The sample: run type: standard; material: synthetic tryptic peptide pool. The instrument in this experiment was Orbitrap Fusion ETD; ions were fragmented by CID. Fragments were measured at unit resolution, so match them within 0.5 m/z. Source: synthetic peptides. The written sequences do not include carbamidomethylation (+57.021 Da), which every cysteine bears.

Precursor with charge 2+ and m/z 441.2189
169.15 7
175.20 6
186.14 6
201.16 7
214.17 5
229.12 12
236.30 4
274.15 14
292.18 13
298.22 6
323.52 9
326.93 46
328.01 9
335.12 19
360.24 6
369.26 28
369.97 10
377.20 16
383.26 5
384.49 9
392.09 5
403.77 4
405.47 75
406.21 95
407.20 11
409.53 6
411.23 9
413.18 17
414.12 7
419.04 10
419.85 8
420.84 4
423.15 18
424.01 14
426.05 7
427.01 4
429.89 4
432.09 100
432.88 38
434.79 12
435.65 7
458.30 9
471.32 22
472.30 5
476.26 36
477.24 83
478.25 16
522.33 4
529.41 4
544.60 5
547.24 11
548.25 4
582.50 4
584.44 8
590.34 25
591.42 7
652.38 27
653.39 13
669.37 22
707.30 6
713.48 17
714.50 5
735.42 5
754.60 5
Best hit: GSFLAACR
Match confidence: confident
Modified residues: only the fixed ones | Molecular formula: C37H60N12O11S | Calculated monoisotopic mass: 880.4225 Da | Mass error: +0.8 ppm | Matched intensity: 48% | Bonds covered: 6 of 7
Matched peaks: y1+ at 175.20, b3-H2O+ at 274.15, b3+ at 292.18, y2+ at 335.12, y6++ at 369.26, a4+ at 377.20, y3+ at 406.21, y3+ M+1 at 407.20, precursor-H2O++ at 432.09, b5-H2O+ at 458.30, b5+ at 476.26, y4+ at 477.24, y4+ M+1 at 478.25, b6+ at 547.24, b6+ M+1 at 548.25, y5+ at 590.34, y5+ M+1 at 591.42, b7+ at 707.30